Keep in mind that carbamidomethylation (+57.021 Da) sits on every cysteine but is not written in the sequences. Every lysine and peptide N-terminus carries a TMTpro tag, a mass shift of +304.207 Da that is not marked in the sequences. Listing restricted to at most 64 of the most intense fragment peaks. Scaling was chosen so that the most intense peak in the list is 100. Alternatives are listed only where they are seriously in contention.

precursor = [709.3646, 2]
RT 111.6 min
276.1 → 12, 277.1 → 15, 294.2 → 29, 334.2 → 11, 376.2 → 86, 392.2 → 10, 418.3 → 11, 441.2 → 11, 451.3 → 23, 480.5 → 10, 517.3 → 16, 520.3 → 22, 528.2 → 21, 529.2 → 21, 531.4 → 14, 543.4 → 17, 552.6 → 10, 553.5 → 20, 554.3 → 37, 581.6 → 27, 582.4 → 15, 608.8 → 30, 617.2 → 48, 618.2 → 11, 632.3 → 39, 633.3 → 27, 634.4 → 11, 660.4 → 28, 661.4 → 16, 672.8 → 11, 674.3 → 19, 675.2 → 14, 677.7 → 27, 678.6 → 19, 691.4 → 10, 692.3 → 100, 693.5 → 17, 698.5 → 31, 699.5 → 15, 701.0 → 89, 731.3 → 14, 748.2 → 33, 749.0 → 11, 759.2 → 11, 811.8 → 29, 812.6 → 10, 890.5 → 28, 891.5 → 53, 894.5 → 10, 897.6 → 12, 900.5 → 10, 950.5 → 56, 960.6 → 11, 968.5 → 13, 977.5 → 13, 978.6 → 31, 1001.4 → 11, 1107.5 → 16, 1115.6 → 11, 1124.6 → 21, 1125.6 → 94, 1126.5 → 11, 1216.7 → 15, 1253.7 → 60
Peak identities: {"294.2": "y2+ +QM(+15.99)", "441.2": "y3+ +F", "528.2": "y4+ +S", "418.3": "b1+ +L", "531.4": "b2+ +L", "660.4": "b3+ +E", "890.5": "b5+ +TE", "977.5": "b6+ +S", "1124.6": "b7+ +F", "276.1": "y2-H2O+", "277.1": "y2-NH3+", "632.3": "a3+"}
Proposed peptides: {"LLETESFQM(+15.99)": "almost certain"}
Molecular formula: C56[13C]7H101N11[15N]2O21S; Monoisotopic mass: 1416.7131 Da; Intensity explained: 15%; Backbone bonds with an ion: 6 of 8; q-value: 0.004; From protein: Acetyl-CoA carboxylase 1 (ACACA, Q13085); Position in protein: 597-605; Protein's organism: Homo sapiens; Neutral mass: 1416.715 Da; Termini: one end was not made by the enzyme; Stretches of unproven order: T4-E5, Q8-M9

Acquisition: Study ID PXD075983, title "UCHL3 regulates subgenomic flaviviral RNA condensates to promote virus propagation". This sample is of Homo sapiens origin. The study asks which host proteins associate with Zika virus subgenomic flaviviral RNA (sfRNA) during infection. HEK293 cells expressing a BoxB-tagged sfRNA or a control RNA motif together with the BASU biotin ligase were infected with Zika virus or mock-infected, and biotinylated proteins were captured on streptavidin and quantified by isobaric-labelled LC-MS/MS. Conditions of this sample: strain: HEK293; material: streptavidin pulldown of cell lysate; extract: biotinylated proteins (BASU proximity labelling, streptavidin enrichment); mixed conditions: ZIKV sfRNA-BoxB or control RNA motif, Zika virus or mock infection. The protease used was trypsin. Mass spectrometer Q Exactive HF, fragmentation CID. Fragment masses are of low resolution, good to about 0.5 m/z.